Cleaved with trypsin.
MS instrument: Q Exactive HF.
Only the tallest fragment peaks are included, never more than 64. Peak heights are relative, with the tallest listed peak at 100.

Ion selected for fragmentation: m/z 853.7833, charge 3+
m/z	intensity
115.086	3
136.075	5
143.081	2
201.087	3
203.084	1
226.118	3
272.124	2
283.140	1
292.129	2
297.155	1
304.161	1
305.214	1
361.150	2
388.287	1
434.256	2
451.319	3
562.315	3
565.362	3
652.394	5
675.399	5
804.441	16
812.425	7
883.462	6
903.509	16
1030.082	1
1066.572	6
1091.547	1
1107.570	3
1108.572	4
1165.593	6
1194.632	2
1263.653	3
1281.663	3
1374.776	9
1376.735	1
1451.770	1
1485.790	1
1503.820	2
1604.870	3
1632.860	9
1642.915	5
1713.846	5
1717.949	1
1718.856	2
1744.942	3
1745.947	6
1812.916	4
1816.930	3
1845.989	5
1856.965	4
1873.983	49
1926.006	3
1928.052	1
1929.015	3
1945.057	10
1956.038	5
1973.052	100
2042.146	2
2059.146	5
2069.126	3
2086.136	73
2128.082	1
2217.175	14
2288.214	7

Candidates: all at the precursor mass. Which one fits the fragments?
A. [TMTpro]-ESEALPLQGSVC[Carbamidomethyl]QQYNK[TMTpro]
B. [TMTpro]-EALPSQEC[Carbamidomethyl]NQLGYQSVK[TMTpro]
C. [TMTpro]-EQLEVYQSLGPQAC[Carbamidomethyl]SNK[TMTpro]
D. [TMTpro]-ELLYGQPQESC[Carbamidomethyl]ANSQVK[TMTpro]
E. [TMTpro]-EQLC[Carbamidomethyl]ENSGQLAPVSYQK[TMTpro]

C - [TMTpro]-EQLEVYQSLGPQAC[Carbamidomethyl]SNK[TMTpro].

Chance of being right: 0.99
Fragment ions: 136.075 = imm Y; 283.140 = int. GPQ; 297.155 = int. PQA; 305.214 = cleaved tag; 434.256 = b1+; 451.319 = y1+; 562.315 = b2+; 565.362 = y2+; 652.394 = y3+; 675.399 = b3+; 804.441 = b4+; 812.425 = y4+; 883.462 = y5+; 903.509 = b5+; 1066.572 = b6+; 1091.547 = y7-NH3+; 1108.572 = y7+; 1165.593 = y8+; 1194.632 = b7+; 1263.653 = b8-H2O+; 1281.663 = b8+; 1376.735 = b9-H2O+; 1451.770 = b10+